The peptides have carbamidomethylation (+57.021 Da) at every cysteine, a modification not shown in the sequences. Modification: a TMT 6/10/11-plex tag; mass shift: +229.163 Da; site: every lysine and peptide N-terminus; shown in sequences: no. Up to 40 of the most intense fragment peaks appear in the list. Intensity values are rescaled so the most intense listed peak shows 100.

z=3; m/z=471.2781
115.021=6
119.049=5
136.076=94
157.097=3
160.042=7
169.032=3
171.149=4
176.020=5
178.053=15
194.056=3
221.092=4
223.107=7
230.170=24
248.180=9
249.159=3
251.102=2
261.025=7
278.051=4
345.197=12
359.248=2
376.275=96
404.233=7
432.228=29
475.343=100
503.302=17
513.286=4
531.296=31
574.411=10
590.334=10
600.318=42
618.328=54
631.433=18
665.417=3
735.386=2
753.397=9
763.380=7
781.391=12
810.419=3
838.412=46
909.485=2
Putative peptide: DSVSYGVVK - almost certain
Mods: only the fixed ones; Chemical formula: C58[13C]8H108N12[15N]2O19; Precursor mass error: +0.0 ppm; Intensity explained: 89%; Backbone bonds with an ion: 8 of 8; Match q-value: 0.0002; Neutral mass: 1410.812 Da; Order taken from the database: none
Fragment assignments: 475.34 (y2), 376.28 (y1), 136.08 (Y immonium), 618.33 (b4), 838.41 (b6), 600.32 (b4-H2O), 531.30 (b3), 432.23 (b2), 230.17 (tag ion), 631.43 (y4), 503.30 (a3), 781.39 (b5), 345.20 (b1), 590.33 (a4), 574.41 (y3), 753.40 (a5), 763.38 (b5-H2O), 404.23 (a2), 223.11 (int SY-CO), 513.29 (b3-H2O), 221.09 (int YG), 157.10 (int GV), 810.42 (a6), 251.10 (int SY), 359.25 (y1-NH3)

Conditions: Peptides were produced with trypsin as the protease.